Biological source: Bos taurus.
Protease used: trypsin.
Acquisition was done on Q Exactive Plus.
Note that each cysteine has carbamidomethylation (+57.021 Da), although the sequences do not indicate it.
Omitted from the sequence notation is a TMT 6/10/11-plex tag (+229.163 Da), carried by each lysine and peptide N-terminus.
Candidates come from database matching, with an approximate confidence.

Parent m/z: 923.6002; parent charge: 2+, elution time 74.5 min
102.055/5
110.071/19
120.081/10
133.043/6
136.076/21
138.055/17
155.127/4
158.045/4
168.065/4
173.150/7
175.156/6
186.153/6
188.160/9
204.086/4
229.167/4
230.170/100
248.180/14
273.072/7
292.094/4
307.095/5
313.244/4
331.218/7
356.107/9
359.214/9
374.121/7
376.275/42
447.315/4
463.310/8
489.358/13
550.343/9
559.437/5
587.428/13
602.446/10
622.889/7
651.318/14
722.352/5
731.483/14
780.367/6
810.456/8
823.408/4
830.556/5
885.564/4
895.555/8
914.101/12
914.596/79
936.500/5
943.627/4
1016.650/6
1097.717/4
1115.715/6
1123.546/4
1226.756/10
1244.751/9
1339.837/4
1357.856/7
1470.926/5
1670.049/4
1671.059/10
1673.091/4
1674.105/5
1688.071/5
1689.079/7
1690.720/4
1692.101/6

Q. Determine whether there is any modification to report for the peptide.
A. No, there is none to report.

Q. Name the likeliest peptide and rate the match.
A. LRKCVELLK
Estimated confidence: fairly confident, 95%

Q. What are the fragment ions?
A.
- y1, 376.275
- y2, 489.358
- y3, 602.446
- y4, 731.483
- y5, 830.556
- b4, 1016.650
- b5, 1115.715
- b6, 1244.751
- b6++, 622.889
- b7, 1357.856
- b8, 1470.926
- b5-H2O, 1097.717
- b6-H2O, 1226.756
- b7-H2O, 1339.837
- precursor-H2O++, 914.596
- E immonium, 102.055
- C(cam) immonium, 133.043
- whole tag, 230.170

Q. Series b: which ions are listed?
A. b4, b5, b6, b7 and b8.

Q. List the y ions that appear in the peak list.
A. y1, y2, y3, y4 and y5.

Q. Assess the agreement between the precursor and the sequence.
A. Theoretical m/z 923.5994; mass error +0.9 ppm.

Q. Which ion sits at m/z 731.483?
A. m/z 731.483 is y4: the last 4 residues (ELLK), charge 1+.